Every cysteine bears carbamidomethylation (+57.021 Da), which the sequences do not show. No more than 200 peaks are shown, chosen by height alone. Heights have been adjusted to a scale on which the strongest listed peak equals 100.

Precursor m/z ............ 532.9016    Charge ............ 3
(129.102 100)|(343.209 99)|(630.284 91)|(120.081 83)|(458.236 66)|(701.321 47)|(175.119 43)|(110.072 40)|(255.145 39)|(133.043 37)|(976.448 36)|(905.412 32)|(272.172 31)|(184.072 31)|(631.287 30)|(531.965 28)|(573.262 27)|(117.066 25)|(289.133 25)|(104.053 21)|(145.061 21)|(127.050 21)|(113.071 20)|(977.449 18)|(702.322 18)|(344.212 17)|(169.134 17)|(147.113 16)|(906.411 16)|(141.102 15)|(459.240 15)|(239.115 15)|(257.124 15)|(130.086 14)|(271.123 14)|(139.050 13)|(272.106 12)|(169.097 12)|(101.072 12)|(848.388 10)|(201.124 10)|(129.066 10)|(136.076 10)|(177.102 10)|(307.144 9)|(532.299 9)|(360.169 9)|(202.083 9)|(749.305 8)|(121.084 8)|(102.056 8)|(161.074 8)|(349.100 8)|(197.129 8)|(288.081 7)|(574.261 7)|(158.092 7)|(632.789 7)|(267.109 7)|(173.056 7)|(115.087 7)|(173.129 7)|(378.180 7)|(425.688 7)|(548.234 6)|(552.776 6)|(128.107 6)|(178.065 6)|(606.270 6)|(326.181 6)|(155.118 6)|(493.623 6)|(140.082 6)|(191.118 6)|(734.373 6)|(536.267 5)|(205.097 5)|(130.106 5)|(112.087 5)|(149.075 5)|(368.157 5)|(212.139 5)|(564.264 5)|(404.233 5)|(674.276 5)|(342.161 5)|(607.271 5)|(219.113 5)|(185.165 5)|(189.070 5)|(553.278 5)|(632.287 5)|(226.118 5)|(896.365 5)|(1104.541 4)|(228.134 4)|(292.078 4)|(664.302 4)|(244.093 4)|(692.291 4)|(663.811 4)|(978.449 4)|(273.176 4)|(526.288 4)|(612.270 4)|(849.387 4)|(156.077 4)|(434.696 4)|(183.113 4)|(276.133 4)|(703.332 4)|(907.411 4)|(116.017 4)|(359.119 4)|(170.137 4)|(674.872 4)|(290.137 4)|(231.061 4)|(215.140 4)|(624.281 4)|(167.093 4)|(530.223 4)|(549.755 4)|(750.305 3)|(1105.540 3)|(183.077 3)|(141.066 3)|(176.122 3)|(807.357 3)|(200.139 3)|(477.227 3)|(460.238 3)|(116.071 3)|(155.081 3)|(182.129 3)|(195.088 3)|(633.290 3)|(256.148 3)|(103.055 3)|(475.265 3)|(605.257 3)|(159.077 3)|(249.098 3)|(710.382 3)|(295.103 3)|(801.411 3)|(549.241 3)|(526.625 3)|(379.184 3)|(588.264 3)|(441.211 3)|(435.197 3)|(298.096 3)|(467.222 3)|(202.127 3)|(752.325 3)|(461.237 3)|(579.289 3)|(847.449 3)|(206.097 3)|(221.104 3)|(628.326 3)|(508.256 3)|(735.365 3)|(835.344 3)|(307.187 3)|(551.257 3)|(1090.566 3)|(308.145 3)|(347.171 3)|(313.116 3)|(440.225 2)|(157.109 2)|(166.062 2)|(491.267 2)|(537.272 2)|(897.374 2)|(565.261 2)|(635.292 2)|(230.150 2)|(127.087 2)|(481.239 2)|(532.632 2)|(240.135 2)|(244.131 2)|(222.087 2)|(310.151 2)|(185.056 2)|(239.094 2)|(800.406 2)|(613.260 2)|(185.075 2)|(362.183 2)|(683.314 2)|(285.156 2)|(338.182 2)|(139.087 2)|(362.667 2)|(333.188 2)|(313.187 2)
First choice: GSGMCKAGFAGDDAPR
Match confidence: confident
Formula: C64H101N21O23S2; Monoisotopic mass: 1595.6821 Da; Explained intensity: 62%; Bonds covered: 14 of 15; Precursor neutral mass: 1595.683 Da; Order not shown by the fragments: G1-S2
What each peak is:
101.072 internal AG-CO
104.053 imm(M)
112.087 imm(R-NH3)
117.066 a2
120.081 imm(F)
121.084 imm(F) isotope
127.050 b2-H2O
129.066 internal AG
133.043 imm(C(cam))
141.102 internal AP-CO
145.061 b2
157.109 y1-H2O
158.092 y1-NH3
161.074 internal GM-CO
169.097 internal AP
173.056 internal GD
175.119 y1
176.122 y1 isotope
177.102 internal GF-CO
184.072 b3-H2O
185.075 b3-H2O isotope
189.070 internal GM
191.118 internal FA-CO
200.139 internal KA
202.083 b3
205.097 internal GF
219.113 internal FA
231.061 internal DD
244.093 internal AGD
255.145 y2-NH3
256.148 y2-NH3 isotope
272.172 y2
273.176 y2 isotope
276.133 internal AGF
288.081 internal GDD
289.133 internal CK
290.137 internal CK isotope
292.078 internal MC
326.181 y3-NH3
342.161 y7-H2O++
343.209 y3
344.212 y3 isotope
347.171 internal AGFA
349.100 internal GMC
359.119 internal AGDD
360.169 internal CKA
440.225 y4-H2O
441.211 y4-NH3
458.236 y4
459.240 y4 isotope
552.776 y11++
553.278 y11++ isotope
573.262 y5
574.261 y5 isotope
612.270 y6-H2O
613.260 y6-NH3
624.281 y12-NH3++
630.284 y6
631.287 y6 isotope
632.287 y6 2nd isotope
632.789 y12++
633.290 y12++ isotope
674.276 b7-H2O
683.314 y7-H2O
692.291 b7
701.321 y7
702.322 y7 isotope
703.332 y7 2nd isotope
749.305 b8
750.305 b8 isotope
848.388 y8
849.387 y8 isotope
905.412 y9
906.411 y9 isotope
907.411 y9 2nd isotope
976.448 y10
977.449 y10 isotope
978.449 y10 2nd isotope
1104.541 y11
1105.540 y11 isotope

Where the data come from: The biological material was derived from Homo sapiens. Recorded for this sample: material: peripheral blood mononuclear cells; treatment: untreated control; extract: cytoplasmic proteins; method: LC-MS/MS, Q Exactive. Fragment ions were generated by HCD.